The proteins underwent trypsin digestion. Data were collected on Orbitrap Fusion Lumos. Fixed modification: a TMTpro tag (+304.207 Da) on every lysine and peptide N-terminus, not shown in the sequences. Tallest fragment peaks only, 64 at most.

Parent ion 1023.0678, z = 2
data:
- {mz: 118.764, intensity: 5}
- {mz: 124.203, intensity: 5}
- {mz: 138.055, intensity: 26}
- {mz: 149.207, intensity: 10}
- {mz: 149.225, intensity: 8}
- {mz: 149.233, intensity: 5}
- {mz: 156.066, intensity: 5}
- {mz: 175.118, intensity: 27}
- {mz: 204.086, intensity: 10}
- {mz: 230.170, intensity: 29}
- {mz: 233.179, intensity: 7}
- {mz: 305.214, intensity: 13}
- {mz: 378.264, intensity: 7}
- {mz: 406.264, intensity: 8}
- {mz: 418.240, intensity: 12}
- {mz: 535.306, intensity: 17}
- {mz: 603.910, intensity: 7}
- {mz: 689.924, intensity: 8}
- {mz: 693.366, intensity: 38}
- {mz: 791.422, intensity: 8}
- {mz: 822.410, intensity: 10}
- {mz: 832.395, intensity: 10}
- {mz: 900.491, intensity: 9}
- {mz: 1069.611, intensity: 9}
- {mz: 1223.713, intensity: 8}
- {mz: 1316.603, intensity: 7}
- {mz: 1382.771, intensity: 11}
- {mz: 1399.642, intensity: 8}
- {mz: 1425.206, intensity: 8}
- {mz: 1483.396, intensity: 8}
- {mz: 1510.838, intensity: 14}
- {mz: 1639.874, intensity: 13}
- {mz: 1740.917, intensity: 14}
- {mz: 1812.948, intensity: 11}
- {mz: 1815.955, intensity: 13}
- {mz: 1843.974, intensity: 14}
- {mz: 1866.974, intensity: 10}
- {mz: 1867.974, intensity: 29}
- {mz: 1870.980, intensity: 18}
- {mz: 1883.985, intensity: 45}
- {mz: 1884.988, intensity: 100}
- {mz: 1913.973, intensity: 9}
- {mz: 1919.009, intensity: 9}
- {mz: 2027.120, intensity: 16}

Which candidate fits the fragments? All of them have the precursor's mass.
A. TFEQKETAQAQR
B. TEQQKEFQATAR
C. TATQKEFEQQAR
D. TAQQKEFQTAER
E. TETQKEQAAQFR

B (TEQQKEFQATAR).

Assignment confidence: 99%
Peak assignments: 175.118 -> y1 +R | 418.240 -> y4 +ATA | 693.366 -> y6 +FQ | 822.410 -> y7 +E | 1382.771 -> y9 +QK | 1510.838 -> y10 +Q | 1639.874 -> y11 +E | 406.264 -> b1 +T | 535.306 -> b2 +E | 791.422 -> b4 +QQ | 1223.713 -> b5 +K | 900.491 -> b10²⁺ | 378.264 -> a1 | 305.214 -> cleaved tag